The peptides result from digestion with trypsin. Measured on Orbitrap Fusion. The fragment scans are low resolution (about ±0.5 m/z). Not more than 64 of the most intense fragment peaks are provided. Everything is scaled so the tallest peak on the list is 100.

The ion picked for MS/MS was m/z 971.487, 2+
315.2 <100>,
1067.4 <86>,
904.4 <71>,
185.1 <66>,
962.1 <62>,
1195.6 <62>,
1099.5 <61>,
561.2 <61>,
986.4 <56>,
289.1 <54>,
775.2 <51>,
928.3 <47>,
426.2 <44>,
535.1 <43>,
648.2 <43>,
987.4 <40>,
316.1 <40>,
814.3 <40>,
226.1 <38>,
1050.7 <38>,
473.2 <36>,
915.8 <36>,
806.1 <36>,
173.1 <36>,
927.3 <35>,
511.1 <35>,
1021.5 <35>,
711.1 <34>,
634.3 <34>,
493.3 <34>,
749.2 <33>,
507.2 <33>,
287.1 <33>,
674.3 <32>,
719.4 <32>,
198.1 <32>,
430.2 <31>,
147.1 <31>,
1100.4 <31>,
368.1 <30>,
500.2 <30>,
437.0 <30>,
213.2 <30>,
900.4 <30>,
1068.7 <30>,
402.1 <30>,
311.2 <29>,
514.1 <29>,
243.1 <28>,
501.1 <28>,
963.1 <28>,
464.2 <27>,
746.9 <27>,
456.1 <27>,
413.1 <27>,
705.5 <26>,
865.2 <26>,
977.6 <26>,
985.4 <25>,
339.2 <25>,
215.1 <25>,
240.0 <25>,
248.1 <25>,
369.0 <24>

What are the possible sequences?
LVGC(cam)AFVQYETINQATK [almost certain]

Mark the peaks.
147.1 y1, 185.1 a2, 213.2 b2, 248.1 y2, 402.1 a4, 430.2 b4, 473.2 a5, 561.2 y5, 648.2 b6, 674.3 y6, 775.2 y7, 865.2 y15²⁺, 904.4 y8, 1067.4 y9, 1195.6 y10

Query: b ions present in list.
b2, b4 and b6.

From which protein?
FI03862p (CG4806-RA, B5RJM2, Drosophila melanogaster), residues 90 to 106; the same sequence is also encoded elsewhere (other genes: 1).